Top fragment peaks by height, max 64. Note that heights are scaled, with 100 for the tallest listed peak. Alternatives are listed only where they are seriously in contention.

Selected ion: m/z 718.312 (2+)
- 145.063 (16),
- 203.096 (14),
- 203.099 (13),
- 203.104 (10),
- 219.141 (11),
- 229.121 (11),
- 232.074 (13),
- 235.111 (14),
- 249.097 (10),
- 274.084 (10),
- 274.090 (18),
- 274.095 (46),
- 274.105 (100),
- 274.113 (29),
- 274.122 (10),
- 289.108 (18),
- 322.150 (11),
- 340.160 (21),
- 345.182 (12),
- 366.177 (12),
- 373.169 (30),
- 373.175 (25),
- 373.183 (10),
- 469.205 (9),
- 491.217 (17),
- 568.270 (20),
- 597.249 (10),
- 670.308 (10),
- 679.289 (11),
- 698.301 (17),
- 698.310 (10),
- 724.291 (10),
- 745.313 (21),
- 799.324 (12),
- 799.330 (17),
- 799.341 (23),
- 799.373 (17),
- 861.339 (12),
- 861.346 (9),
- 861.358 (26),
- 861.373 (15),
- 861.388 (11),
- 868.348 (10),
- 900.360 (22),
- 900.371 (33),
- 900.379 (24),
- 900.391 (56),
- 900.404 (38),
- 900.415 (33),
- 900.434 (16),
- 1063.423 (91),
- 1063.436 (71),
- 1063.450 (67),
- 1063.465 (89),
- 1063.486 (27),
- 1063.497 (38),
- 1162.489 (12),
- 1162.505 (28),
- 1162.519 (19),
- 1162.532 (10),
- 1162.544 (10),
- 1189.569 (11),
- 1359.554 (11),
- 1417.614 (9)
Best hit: SGEVYTCQVEHPS (prob. 99%)
Chemical formula: C60H90N16O23S
Calculated mass: 1434.6085 Da
Explained intensity: 29%
Bond coverage: 9 of 12
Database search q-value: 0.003
Assignments:
- 145.063 (16) (b2),
- 203.096 (14) (none),
- 203.099 (13) (none),
- 203.104 (10) (y2),
- 219.141 (11) (none),
- 229.121 (11) (none),
- 232.074 (13) (none),
- 235.111 (14) (none),
- 249.097 (10) (none),
- 274.084 (10) (none),
- 274.090 (18) (none),
- 274.095 (46) (none),
- 274.105 (100) (b3),
- 274.113 (29) (none),
- 274.122 (10) (none),
- 289.108 (18) (none),
- 322.150 (11) (y3-18),
- 340.160 (21) (y3),
- 345.182 (12) (a4),
- 366.177 (12) (int VEH),
- 373.169 (30) (b4),
- 373.175 (25) (none),
- 373.183 (10) (none),
- 469.205 (9) (y4),
- 491.217 (17) (none),
- 568.270 (20) (y5),
- 597.249 (10) (none),
- 670.308 (10) (none),
- 679.289 (11) (y6-17),
- 698.301 (17) (none),
- 698.310 (10) (none),
- 724.291 (10) (none),
- 745.313 (21) (none),
- 799.324 (12) (none),
- 799.330 (17) (none),
- 799.341 (23) (y7),
- 799.373 (17) (none),
- 861.339 (12) (none),
- 861.346 (9) (none),
- 861.358 (26) (none),
- 861.373 (15) (none),
- 861.388 (11) (none),
- 868.348 (10) (b8),
- 900.360 (22) (none),
- 900.371 (33) (none),
- 900.379 (24) (none),
- 900.391 (56) (y8),
- 900.404 (38) (none),
- 900.415 (33) (none),
- 900.434 (16) (none),
- 1063.423 (91) (none),
- 1063.436 (71) (none),
- 1063.450 (67) (y9),
- 1063.465 (89) (none),
- 1063.486 (27) (none),
- 1063.497 (38) (none),
- 1162.489 (12) (none),
- 1162.505 (28) (none),
- 1162.519 (19) (y10),
- 1162.532 (10) (none),
- 1162.544 (10) (none),
- 1189.569 (11) (none),
- 1359.554 (11) (none),
- 1417.614 (9) (none)

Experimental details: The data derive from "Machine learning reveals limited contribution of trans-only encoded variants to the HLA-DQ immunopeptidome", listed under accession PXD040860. Biological source: Homo sapiens. Sample details: run type: fraction series; strain: IHW09052; material: HLA-homozygous B lymphoblastoid cells; medium: RPMI with 15% fetal bovine serum and sodium pyruvate; extract: HLA-DQ-bound peptides (SPVL3 antibody affinity eluate); fraction: RP-HPLC fraction 17. Digestion protocol: none (no protease). Instrument | TripleTOF 5600.